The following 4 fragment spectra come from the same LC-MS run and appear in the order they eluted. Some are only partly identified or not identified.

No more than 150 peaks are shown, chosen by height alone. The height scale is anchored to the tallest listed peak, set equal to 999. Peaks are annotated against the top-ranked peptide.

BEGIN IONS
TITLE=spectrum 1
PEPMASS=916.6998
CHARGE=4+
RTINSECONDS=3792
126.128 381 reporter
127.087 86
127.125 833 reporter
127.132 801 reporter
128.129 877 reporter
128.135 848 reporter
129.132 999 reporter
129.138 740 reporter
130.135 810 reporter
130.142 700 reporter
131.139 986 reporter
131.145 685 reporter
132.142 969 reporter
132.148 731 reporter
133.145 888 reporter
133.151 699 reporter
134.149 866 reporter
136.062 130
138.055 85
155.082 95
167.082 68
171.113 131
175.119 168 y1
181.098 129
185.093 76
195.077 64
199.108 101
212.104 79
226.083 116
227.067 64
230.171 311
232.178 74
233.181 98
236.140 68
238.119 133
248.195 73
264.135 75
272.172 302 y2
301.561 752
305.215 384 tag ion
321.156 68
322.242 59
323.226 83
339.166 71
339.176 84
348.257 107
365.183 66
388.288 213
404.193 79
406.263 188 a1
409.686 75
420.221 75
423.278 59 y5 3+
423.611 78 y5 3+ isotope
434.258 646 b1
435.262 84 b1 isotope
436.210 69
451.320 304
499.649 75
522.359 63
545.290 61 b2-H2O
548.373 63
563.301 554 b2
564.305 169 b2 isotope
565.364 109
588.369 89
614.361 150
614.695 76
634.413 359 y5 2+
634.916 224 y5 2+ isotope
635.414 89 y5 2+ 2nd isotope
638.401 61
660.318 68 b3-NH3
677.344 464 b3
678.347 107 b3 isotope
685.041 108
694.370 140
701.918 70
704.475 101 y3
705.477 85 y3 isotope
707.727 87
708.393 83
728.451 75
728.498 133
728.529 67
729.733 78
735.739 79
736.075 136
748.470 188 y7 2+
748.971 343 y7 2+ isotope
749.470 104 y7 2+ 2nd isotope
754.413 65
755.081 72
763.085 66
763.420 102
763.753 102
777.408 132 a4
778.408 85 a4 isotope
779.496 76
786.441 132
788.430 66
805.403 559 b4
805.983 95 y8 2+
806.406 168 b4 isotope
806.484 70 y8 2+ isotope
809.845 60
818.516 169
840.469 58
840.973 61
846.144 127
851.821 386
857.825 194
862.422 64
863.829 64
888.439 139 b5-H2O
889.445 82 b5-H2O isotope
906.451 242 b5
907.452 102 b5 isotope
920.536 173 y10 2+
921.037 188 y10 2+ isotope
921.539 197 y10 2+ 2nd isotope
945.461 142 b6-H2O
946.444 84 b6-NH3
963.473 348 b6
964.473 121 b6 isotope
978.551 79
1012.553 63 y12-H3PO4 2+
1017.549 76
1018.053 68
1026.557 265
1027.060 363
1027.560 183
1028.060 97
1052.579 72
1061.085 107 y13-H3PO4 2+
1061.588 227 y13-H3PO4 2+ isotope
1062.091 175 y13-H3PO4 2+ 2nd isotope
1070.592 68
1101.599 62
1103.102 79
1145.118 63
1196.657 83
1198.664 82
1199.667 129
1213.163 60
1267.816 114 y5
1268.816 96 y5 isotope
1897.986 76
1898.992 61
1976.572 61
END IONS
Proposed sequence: [+304.2071]-EENQTGPTTT[+79.9663]PS[+79.9663]DTQDLDMK[+304.2071]K[+304.2071]PR selected as M+2
ID confidence: likely
Next best: [+304.2071]-EENQTGPTT[+79.9663]TPS[+79.9663]DTQDLDMK[+304.2071]K[+304.2071]PR selected as M+2 (long shot); [+304.2071]-EENQTGPT[+79.9663]TTPS[+79.9663]DTQDLDMK[+304.2071]K[+304.2071]PR selected as M+2 (long shot)
Protein: Paralemmin-1 (Palm, Q9Z0P4)
Location: 354-376
Precursor neutral mass: 3662.770 Da (M+2 peak)

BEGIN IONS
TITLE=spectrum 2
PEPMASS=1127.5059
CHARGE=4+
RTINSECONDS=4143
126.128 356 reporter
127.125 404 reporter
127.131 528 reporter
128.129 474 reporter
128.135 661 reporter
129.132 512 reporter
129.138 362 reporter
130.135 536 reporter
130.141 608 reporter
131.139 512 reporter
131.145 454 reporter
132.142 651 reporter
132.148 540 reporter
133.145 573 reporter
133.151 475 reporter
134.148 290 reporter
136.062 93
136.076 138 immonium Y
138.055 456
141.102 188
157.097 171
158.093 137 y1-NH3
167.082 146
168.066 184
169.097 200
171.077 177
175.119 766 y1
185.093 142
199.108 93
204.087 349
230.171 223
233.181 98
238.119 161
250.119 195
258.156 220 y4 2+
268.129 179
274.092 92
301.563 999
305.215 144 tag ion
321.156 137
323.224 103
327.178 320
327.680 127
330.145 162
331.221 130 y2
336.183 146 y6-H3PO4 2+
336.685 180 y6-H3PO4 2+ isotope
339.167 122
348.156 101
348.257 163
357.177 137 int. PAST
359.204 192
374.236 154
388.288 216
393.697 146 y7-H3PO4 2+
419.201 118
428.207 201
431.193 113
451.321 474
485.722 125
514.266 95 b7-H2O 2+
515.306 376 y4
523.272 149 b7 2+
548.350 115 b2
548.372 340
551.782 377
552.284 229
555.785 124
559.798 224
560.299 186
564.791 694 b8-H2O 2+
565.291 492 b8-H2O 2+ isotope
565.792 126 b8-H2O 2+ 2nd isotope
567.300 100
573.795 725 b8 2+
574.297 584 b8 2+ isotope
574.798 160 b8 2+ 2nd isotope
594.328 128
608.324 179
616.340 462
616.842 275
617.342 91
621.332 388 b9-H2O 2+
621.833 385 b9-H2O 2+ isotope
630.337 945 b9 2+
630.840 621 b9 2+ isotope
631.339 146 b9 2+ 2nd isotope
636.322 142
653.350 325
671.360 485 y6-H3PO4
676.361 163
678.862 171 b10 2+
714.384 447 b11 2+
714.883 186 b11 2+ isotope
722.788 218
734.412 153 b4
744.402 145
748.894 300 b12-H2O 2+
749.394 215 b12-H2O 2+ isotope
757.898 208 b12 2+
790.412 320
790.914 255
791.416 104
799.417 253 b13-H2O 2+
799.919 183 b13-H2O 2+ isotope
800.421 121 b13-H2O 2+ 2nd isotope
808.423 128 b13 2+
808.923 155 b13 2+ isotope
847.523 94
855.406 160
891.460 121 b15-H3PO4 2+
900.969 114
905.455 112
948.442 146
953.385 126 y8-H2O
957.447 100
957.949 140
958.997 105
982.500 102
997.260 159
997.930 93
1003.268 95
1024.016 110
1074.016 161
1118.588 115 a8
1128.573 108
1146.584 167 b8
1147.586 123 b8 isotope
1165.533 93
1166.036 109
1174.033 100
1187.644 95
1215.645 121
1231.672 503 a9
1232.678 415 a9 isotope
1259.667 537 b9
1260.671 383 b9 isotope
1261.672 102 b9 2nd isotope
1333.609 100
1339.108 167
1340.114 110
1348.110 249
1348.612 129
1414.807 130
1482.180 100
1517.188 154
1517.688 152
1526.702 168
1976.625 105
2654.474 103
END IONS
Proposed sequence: [+304.2071]-SRGEHSSTLPASTPS[+79.9663]YTSGTSPTSLSSLEEDSDSS[+79.9663]PSRR selected as M+2
ID confidence: likely
Next best: [+304.2071]-SRGEHSSTLPAST[+79.9663]PSYTSGTSPTSLSSLEEDSDS[+79.9663]SPSRR selected as M+2 (long shot); [+304.2071]-SRGEHSSTLPASTPS[+79.9663]YTSGTSPTSLSSLEEDSDS[+79.9663]SPSRR selected as M+2 (long shot)
Precursor neutral mass: 4505.994 Da (M+2 peak)

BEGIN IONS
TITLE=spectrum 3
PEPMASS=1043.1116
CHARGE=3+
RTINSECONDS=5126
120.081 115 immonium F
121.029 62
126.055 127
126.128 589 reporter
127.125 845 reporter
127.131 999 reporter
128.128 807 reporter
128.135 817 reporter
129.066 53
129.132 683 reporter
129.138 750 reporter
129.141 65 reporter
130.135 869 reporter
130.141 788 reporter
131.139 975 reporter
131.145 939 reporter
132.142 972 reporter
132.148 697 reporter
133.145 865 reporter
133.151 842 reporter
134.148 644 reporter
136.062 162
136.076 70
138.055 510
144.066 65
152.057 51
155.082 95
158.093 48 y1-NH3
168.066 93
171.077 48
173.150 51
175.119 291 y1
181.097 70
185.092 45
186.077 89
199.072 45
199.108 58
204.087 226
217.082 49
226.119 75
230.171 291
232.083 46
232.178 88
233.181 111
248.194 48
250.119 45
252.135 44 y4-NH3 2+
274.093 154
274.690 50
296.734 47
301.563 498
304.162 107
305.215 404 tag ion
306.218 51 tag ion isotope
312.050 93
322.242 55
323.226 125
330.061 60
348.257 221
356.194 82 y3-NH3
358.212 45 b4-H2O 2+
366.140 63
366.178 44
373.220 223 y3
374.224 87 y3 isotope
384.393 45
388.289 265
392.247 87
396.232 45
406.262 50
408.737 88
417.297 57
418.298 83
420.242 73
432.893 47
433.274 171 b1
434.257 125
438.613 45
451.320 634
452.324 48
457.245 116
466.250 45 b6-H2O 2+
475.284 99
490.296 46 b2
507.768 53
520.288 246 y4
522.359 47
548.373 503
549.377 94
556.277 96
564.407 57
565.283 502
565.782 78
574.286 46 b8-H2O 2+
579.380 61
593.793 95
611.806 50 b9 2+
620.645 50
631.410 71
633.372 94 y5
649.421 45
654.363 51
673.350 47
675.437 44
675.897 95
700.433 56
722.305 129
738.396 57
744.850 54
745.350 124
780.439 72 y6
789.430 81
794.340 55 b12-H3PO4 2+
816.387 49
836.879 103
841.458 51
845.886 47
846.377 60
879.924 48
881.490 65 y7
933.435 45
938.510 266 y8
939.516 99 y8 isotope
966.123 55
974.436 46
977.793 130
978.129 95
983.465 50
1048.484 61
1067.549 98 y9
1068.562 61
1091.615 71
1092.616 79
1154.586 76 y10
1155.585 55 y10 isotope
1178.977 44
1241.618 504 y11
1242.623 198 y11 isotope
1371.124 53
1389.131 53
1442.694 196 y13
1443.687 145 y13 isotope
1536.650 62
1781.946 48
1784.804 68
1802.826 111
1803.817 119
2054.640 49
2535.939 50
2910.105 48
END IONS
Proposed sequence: [+304.2071]-QGSRESTDGS[+79.9663]T[+79.9663]N[+0.9840]SNSSEGTFIFPTR
ID confidence: likely
Precursor neutral mass: 3126.313 Da

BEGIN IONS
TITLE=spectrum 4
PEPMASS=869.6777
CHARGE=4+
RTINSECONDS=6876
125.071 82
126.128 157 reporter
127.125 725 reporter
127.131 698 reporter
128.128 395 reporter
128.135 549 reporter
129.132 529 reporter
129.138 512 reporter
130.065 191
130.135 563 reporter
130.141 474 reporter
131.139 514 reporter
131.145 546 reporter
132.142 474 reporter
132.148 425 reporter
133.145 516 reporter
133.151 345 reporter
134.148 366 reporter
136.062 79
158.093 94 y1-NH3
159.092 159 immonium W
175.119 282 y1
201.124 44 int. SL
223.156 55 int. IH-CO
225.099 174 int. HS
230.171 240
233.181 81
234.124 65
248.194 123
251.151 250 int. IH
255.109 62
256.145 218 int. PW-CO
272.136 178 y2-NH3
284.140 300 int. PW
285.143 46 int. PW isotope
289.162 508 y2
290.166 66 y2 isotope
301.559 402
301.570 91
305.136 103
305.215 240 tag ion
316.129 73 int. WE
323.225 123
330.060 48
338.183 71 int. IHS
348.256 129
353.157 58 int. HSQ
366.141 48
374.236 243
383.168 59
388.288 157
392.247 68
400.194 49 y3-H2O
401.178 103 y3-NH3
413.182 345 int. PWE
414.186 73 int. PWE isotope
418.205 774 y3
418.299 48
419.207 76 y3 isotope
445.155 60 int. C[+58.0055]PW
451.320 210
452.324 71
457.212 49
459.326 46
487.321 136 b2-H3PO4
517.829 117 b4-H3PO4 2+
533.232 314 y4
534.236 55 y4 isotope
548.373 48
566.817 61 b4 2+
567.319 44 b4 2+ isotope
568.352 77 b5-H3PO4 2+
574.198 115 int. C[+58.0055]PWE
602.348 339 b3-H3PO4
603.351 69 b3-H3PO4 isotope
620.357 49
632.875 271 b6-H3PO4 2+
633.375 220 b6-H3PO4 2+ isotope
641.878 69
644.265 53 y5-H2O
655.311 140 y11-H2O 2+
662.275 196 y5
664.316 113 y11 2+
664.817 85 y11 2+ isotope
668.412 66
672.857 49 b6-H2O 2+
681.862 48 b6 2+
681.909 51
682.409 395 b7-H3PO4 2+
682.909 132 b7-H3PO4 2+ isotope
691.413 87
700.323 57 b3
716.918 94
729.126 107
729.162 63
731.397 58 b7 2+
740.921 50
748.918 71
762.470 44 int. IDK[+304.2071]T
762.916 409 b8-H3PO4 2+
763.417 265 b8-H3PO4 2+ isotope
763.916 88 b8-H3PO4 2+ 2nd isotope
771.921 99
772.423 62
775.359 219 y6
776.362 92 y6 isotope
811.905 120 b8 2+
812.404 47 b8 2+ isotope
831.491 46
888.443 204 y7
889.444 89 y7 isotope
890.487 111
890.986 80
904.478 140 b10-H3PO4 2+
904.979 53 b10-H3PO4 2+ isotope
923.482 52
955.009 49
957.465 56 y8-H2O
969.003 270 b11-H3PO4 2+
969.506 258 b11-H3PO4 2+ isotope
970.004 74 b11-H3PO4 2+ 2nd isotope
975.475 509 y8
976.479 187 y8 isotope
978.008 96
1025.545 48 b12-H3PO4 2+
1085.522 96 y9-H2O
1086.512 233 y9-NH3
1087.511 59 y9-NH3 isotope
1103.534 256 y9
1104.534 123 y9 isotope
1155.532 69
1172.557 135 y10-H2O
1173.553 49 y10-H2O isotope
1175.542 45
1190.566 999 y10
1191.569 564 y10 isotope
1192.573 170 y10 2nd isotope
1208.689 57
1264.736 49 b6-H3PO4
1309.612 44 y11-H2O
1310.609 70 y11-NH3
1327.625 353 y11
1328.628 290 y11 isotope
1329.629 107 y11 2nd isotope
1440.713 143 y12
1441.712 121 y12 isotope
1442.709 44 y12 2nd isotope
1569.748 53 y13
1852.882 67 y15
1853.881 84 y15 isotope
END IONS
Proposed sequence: [+304.2071]-S[+79.9663]IDK[+304.2071]TEVC[+58.0055]PWEIHSQSLLEDENR selected as M+1
ID confidence: very likely
Protein: Metabotropic glycine receptor (Gpr158, Q8C419)
Location: 1059-1081
Precursor neutral mass: 3474.682 Da (M+1 peak)

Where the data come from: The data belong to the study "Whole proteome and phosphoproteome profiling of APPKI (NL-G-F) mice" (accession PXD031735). Derived from Mus musculus. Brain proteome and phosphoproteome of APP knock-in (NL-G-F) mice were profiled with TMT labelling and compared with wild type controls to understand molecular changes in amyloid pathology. The sample: material: brain. Cleavage enzyme: trypsin. Note that the data were acquired on Q Exactive HF with HCD fragmentation.